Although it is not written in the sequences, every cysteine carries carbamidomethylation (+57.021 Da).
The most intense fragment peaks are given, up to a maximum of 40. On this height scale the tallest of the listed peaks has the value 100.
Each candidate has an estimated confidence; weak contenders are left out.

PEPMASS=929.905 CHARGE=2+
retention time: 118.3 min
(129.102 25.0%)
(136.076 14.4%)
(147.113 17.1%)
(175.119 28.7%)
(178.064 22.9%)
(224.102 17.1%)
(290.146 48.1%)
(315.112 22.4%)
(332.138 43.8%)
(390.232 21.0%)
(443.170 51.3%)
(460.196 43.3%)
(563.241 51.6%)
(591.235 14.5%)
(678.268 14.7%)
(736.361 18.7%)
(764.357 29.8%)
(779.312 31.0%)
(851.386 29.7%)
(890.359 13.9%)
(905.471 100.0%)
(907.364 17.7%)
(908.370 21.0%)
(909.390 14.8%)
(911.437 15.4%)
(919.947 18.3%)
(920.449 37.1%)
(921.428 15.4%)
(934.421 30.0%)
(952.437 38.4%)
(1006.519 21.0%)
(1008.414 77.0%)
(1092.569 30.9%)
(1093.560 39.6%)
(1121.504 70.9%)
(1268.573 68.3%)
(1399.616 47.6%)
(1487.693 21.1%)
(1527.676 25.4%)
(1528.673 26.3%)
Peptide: (+43.01)-CKQMFLTQTDTGDDR [0.99]
Mods: carbamylation on the N-terminus
Monoisotopic mass: 1857.7985 Da
Intensity explained: 59%
Bonds covered: 11 of 14
Taxon: Homo sapiens
Peaks accounted for:
y1 175.119
y2 290.146
y5 563.241
y6 678.268
y7 779.312
y9 1008.414
y10 1121.504
y11 1268.573
y12 1399.616
y13 1527.676
b2 332.138
b3 460.196
b4 591.235
b6 851.386
b7 952.437
b2-NH3 315.112
b3-NH3 443.170
b7-H2O 934.421
y13 M+1 1528.673

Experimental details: The sample was sourced from Homo sapiens. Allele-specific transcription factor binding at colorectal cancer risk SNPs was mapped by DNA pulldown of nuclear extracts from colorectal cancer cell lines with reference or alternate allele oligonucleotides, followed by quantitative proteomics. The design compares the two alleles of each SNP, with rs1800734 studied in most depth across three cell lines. Conditions of this sample: strain: LoVo. Enzyme: trypsin. Ion dissociation was performed by HCD.